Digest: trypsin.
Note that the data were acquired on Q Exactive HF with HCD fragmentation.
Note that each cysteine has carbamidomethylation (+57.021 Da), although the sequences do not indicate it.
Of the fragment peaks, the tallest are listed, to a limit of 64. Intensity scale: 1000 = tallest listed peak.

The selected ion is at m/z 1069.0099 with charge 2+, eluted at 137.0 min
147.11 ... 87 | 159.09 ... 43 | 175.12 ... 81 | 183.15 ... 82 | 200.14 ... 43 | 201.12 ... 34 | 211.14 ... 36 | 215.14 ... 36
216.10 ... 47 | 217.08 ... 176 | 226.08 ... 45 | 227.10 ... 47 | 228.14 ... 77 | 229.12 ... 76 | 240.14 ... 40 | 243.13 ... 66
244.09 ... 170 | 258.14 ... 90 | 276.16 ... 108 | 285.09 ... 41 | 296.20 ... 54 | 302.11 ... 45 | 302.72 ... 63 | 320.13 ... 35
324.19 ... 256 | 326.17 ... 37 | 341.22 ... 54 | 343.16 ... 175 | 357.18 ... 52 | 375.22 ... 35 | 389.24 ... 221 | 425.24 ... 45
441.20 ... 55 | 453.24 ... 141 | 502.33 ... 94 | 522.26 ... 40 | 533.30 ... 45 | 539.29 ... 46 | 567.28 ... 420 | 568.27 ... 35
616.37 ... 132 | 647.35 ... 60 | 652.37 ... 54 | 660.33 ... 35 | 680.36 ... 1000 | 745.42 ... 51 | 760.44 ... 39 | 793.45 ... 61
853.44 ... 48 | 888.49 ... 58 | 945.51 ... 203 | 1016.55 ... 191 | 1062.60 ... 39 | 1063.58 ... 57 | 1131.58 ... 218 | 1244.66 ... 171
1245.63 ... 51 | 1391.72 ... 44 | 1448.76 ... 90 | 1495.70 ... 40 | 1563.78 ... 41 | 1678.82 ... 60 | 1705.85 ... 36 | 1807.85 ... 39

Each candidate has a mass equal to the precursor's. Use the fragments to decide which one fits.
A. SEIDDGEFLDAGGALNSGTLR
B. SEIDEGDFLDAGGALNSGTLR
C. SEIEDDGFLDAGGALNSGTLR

Choice C, SEIEDDGFLDAGGALNSGTLR. How many b and y ions match? 12 for A, 13 for B and 15 for C.

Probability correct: 0.99
Assigned peaks: [(175.12, "y1+"), (533.30, "y5+"), (647.35, "y6+"), (760.44, "y7+"), (888.49, "y9+"), (945.51, "y10+"), (1016.55, "y11+"), (1131.58, "y12+"), (1244.66, "y13+"), (1391.72, "y14+"), (1448.76, "y15+"), (1563.78, "y16+"), (1678.82, "y17+"), (1807.85, "y18+"), (217.08, "b2+"), (441.20, "b4-H2O+"), (244.09, "int(DAG)"), (320.13, "int(DGF)"), (357.18, "int(LDAG)")]